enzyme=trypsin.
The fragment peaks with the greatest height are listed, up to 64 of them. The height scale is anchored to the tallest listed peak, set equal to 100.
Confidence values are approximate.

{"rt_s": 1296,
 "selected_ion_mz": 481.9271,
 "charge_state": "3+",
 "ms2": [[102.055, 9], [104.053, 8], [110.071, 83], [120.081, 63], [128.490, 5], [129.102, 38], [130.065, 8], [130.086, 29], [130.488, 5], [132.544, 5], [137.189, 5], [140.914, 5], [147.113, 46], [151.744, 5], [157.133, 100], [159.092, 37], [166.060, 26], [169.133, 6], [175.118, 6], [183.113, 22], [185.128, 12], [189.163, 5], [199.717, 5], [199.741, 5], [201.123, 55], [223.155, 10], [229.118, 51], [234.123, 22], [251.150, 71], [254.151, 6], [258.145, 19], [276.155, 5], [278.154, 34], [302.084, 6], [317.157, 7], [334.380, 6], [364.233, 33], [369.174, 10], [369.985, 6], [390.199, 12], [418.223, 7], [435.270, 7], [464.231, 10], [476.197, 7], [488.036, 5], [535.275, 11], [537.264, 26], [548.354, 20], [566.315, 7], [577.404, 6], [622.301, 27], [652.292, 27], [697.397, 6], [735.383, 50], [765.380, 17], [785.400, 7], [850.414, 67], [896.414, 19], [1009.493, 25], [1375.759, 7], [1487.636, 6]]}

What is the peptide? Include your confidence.
ALIHLMLDFNEK - 99%

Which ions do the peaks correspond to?
a2 at 157.13; Imm-H at 110.07; IH internal at 251.15; Imm-F at 120.08; y1 at 147.11; y1-18 at 129.10; LIH internal at 364.23; y1-17 at 130.09; y5 at 652.29; y4 at 537.26; y8 at 1009.49; b5 at 548.35; y7 at 896.41; y2-18 at 258.15; y6 at 765.38; b2 at 185.13; y3 at 390.20; IH-28 internal at 223.16; Imm-E at 102.06; Imm-M at 104.05; y2-17(2+) at 130.07; b4 at 435.27; y2 at 276.16
Looks chimeric with: LDLSAWMK (2+, m/z 482.25): b2 at 229.12; y2 at 278.15; y3 at 464.23; y4 at 535.28; y5 at 622.30; y6 at 735.38; y7 at 850.41